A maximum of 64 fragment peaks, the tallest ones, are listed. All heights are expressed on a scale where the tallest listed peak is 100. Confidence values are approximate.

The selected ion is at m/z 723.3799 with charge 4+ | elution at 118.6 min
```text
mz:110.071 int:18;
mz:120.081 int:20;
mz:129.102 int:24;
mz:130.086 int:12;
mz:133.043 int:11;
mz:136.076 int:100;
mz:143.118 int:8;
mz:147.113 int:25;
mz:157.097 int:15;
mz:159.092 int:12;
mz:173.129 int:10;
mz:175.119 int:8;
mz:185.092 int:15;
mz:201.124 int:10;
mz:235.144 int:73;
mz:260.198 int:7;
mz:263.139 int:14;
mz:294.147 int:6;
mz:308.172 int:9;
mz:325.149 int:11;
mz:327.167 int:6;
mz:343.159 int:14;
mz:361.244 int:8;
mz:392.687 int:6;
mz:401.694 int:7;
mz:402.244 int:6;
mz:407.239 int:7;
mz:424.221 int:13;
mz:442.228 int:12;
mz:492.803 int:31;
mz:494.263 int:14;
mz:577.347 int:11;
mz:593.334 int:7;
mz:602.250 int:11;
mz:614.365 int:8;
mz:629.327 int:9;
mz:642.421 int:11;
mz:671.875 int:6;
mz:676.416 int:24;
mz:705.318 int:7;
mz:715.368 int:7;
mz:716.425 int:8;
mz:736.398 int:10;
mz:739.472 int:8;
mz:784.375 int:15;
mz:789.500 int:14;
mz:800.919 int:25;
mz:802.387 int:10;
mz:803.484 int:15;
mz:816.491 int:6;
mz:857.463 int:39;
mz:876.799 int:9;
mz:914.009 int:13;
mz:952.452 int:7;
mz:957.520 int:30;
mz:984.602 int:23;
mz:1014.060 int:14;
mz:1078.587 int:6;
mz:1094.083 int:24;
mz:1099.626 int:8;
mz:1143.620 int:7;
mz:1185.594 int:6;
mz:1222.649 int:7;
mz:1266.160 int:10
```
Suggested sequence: VYPSGTVC(+57.02)LSILEEDKDWRPAITIK
How sure: high, 99%
Lower-ranked matches: none found
Error: -1.4 ppm
Explained intensity: 67%
Bonds covered: 19 of 24
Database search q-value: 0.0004
Protein match: SUMO-conjugating enzyme UBC9 (Ube2i, P63280)
Residues: 86-110
Protein's organism: Mus musculus
Measured neutral mass: 2889.490 Da
Residues whose order the peaks leave open: V1-Y2, G5-T6, W18-R19, P20-I22
Fragment matches:
- imm(Y), 136.076
- a2+, 235.144
- y14++, 857.463
- y8++, 492.803
- y16++, 957.520
- y13++, 800.919
- y1+, 147.113
- y1-H2O+, 129.102
- y18++, 1094.083
- y8+, 984.602
- internal PS-CO, 157.097
- internal PS, 185.092
- b2+, 263.139
- y17++, 1014.060
- internal PSGT, 343.159
- y15++, 914.009
- y1-NH3+, 130.086
- internal PSGTV, 442.228
- imm(W), 159.092
- imm(C(cam)), 133.043
- y6+, 642.421
- y12++, 736.398
- internal TV, 201.124
- y22++, 1266.160
- internal TV-CO, 173.129
- y23+++, 876.799
- y9+, 1099.626
- y3+, 361.244
- y10++, 614.365
- y19++, 1143.620
- y2+, 260.198
- y21++, 1222.649
- y11++, 671.875

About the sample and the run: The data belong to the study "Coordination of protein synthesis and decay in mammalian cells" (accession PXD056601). The sample is from Mus musculus. Protease: trypsin. Fragmentation was carried out by HCD, with Orbitrap Exploris 480 as the instrument.